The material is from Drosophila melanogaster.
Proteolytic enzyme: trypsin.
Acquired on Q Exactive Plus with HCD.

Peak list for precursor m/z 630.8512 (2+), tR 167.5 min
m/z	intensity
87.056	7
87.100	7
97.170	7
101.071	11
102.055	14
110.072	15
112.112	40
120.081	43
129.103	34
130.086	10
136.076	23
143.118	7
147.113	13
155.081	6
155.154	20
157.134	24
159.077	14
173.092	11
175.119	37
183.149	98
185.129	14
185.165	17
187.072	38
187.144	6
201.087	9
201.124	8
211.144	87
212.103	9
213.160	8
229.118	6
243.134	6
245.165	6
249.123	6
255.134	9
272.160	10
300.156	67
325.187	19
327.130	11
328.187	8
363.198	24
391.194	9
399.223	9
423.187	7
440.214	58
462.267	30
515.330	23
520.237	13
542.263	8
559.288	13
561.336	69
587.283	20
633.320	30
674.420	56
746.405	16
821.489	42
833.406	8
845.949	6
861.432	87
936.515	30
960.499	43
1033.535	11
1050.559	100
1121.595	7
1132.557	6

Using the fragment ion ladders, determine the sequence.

Since the precursor at m/z 630.8512 has charge 2+, its neutral mass is 1259.688 Da.

Series: y; read from: C-terminus; start: water plus a proton (19.018):
y1 175.119: +156.101 = R
y3 363.198: +188.079 = possibly G + M, or S + T
y4 462.267: +99.069 = V
y5 561.336: +99.069 = V
y6 674.420: +113.084 = L/I
y7 821.489: +147.069 = F
y8 936.515: +115.026 = D
y9 1050.559: +114.044 = N
y10 1121.595: +71.036 = A
Remainder from the last y ion to MH+: 139.10 = L/I with the terminal +26.02

With a proton (1.007) as the starting point, the b ladder from the N-terminus reads:
b2 211.144: +210.137 = possibly L/I + P
b3 325.187: +114.043 = N
b4 440.214: +115.027 = D
b5 587.283: +147.069 = F

Putting the steps together: [Delta:H(2)C(2)]-LANDFLVV[gap 188.079]R. This is not a full sequence. Mass does not tell L from I, so L stands for either.

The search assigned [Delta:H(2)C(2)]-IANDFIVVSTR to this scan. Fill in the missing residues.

Gap 188.079 -> ST (188.080)
Its calculated mass is 1259.687 Da, and the precursor gives 1259.688.

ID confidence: fairly confident
Fragment annotation:
- 87.06: immonium N
- 112.11: a1
- 120.08: immonium F
- 175.12: y1
- 183.15: a2
- 185.17: internal IV-CO
- 211.14: b2
- 213.16: internal IV
- 325.19: b3
- 363.20: y3
- 423.19: b4-NH3
- 440.21: b4
- 462.27: y4
- 559.29: a5
- 561.34: y5
- 587.28: b5
- 674.42: y6
- 821.49: y7
- 936.52: y8
- 1033.54: y9-NH3
- 1050.56: y9
- 1121.60: y10